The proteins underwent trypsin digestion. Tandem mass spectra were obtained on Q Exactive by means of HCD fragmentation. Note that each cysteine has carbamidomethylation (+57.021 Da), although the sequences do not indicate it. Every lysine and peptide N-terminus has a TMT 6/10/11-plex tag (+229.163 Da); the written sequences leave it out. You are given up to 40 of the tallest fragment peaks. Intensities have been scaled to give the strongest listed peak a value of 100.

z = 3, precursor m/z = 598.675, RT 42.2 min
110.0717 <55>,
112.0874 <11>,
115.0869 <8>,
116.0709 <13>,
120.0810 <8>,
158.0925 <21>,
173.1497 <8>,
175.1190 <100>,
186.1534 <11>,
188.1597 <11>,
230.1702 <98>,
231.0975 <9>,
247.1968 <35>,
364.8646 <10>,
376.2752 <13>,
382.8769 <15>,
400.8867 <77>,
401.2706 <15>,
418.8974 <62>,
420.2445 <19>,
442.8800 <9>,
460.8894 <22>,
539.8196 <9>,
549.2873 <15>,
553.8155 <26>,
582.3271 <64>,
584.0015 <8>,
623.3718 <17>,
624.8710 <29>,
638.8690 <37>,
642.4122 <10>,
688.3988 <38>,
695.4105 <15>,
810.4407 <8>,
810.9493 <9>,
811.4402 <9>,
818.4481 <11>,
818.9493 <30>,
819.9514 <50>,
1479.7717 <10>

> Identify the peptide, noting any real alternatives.
W(kyn)EKAEGILTER (fairly high, 90%)

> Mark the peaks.
175.1190,y1
688.3988,y6
623.3718,y9(2+)
420.2445,b1
549.2873,b2
553.8155,b5(2+)
582.3271,b6(2+)
638.8690,b7(2+)
695.4105,b8(2+)
158.0925,y1-NH3
112.0874,R-NH3 immonium
230.1702,whole tag

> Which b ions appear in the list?
b1, b2, b5, b6, b7 and b8.

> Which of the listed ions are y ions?
y1, y6 and y9.

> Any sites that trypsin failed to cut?
1; cleavage was missed after K3.

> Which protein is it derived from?
Titin (Ttn, A2ASS6), residues 26930 to 26940.